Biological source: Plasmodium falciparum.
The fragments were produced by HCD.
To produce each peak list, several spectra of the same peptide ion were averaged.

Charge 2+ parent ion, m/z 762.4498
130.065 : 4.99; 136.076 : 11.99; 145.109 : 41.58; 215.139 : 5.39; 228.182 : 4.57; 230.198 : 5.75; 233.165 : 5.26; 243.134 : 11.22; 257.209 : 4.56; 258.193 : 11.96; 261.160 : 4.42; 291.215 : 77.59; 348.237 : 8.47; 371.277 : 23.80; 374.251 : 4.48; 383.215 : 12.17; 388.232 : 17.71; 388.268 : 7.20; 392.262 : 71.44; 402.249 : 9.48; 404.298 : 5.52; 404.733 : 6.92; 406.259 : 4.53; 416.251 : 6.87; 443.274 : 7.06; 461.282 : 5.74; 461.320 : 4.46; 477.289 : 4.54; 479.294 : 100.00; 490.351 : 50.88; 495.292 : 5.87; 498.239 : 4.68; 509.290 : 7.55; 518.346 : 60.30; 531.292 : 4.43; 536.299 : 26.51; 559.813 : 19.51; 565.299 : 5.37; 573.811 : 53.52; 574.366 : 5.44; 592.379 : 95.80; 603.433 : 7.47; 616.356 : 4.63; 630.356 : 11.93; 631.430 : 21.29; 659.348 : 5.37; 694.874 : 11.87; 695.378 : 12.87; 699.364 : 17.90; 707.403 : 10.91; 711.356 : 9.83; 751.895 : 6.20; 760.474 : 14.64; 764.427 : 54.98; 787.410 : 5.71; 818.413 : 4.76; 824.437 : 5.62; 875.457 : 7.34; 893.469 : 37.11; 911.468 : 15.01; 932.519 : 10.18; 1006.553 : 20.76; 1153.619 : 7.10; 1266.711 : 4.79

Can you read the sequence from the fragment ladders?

At charge 2+, a precursor m/z of 762.4498 gives a neutral mass of 1522.885 Da.

y series, reading in from the C-terminus, initial value water plus a proton (19.018):
y1 291.215: +272.197 = K(+144.10)
y2 392.262: +101.047 = T
y3 479.294: +87.032 = S
y4 592.379: +113.085 = L/I
y5 707.403: +115.024 = D
y6 764.427: +57.024 = G
y7 893.469: +129.042 = E
y8 1006.553: +113.084 = L/I
y9 1153.619: +147.066 = F
y10 1266.711: +113.092 = L/I
From the final y ion to the whole peptide (MH+): 257.18 = L/I with the terminal +144.10

b series, reading in from the N-terminus, initial value a proton (1.007):
b1 258.193: +257.186 = L/I with the terminal +144.10
b2 371.277: +113.084 = L/I
b3 518.346: +147.069 = F
b4 631.430: +113.084 = L/I
b5 760.474: +129.044 = E
b7 932.519: +172.045 = possibly D + G (order not shown)

Calculated mass 1522.885 Da; matched peptide [iTRAQ4plex]-ILFLEGDISTK[iTRAQ4plex]. These steps cannot tell L from I.

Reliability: 0.99
Peak annotations:
479.29 y3
592.38 y4
291.22 y1
392.26 y2
518.35 b3
764.43 y6
490.35 a3
145.11 tag ion
893.47 y7
371.28 b2
631.43 b4
1006.55 y8
760.47 b5
258.19 b1
243.13 int. LE
707.40 y5
932.52 b7
603.43 a4
875.46 y7-H2O
1153.62 y9
230.20 a1
461.28 y3-H2O
574.37 y4-H2O
215.14 int. LE-CO
233.17 int. LF-CO
1266.71 y10
374.25 y2-H2O
261.16 int. LF